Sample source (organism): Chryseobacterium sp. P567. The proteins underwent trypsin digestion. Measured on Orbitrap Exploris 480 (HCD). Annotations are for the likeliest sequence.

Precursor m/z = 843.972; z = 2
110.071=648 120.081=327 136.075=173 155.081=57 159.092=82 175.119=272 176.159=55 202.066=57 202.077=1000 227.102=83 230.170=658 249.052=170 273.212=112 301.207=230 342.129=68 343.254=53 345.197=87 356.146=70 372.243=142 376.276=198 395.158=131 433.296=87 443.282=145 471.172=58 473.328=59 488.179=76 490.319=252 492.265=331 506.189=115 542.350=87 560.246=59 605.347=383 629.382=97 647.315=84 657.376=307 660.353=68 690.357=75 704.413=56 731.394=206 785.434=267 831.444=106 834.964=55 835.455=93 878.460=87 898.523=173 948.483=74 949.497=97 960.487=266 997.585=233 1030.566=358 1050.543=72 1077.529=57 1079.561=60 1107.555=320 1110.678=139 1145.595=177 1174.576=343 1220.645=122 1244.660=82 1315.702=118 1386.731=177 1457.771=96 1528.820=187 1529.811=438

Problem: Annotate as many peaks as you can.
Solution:
m/z 175.119: y1+ +R
m/z 690.357: y5+
m/z 1030.566: y8+ +QLV
m/z 1145.595: y9+ +D
m/z 1244.660: y10+ +V
m/z 1315.702: y11+ +A
m/z 1386.731: y12+ +A
m/z 301.207: b1+ +[TMT6plex]-A
m/z 372.243: b2+ +A
m/z 443.282: b3+ +A
m/z 542.350: b4+ +V
m/z 657.376: b5+ +D
m/z 785.434: b6+ +Q
m/z 898.523: b7+ +L
m/z 997.585: b8+ +V
m/z 1110.678: b9+ +I
m/z 560.246: y4-NH3+
m/z 273.212: a1+
m/z 629.382: a5+
m/z 834.964: p-H2O++
m/z 835.455: p-NH3++
m/z 159.092: imm(W)
m/z 230.170: cleaved tag

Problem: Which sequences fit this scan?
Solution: {"[TMT6plex]-AAAVDQLVIWSER": 0.99}
Probable co-eluting peptide: [TMT6plex]-FDIPEEFIHPEDDIDGGK[TMT6plex] (3+), giving y1+ 376.276, y2+ 433.296, y3+ 490.319, b2+ 492.265, b3+ 605.347, b5+ 831.444, y7+ 948.483, b6+ 960.487, y8+ 1077.529, b7+ 1107.555, y9+ 1174.576, b8+ 1220.645